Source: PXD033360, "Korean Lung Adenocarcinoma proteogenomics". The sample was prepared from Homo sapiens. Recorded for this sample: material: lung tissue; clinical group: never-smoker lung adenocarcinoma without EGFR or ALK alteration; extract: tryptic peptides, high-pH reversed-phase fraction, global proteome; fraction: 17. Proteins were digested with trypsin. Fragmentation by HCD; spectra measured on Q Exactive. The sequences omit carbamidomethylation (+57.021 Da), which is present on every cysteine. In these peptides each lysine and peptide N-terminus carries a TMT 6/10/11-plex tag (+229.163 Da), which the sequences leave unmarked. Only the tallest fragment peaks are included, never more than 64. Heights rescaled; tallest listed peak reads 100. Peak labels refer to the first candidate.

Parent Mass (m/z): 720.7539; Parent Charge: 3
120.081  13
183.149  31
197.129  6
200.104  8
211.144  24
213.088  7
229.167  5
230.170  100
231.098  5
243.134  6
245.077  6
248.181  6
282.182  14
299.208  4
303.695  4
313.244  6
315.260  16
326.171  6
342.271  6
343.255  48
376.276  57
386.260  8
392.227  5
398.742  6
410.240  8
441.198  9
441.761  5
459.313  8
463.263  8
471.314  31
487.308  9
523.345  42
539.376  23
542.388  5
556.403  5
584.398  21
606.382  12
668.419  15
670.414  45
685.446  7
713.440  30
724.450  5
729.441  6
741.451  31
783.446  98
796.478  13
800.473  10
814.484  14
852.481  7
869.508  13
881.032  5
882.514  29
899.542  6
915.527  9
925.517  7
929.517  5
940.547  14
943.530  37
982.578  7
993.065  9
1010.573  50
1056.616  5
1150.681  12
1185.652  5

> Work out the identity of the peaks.
m/z 120.081: imm(F)
m/z 183.149: internal-PL-CO
m/z 197.129: internal-PV
m/z 200.104: internal-AQ
m/z 211.144: internal-PL
m/z 230.170: intact tag
m/z 245.077: internal-ED
m/z 282.182: internal-PLA
m/z 315.260: a1
m/z 326.171: internal-PVE
m/z 343.255: b1
m/z 376.276: y1
m/z 410.240: internal-QPLA
m/z 441.198: internal-PVED
m/z 523.345: y2
m/z 539.376: b3
m/z 668.419: b4
m/z 670.414: y3
m/z 741.451: y4
m/z 783.446: b5
m/z 852.481: y5-NH3
m/z 869.508: y5
m/z 882.514: b6
m/z 940.547: y6
m/z 982.578: a7
m/z 1010.573: b7
m/z 1150.681: y8

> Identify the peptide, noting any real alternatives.
LPVEDVQPLAQAFFK 0.99
Probably mixed in: LQLETEIEALKEELLFM[Oxidation]K, 4+, precursor 720.93. Ions: b2 471.314, b3 584.398, b4 713.440, b5 814.484, b6 943.530, b7 1056.616, b8 1185.652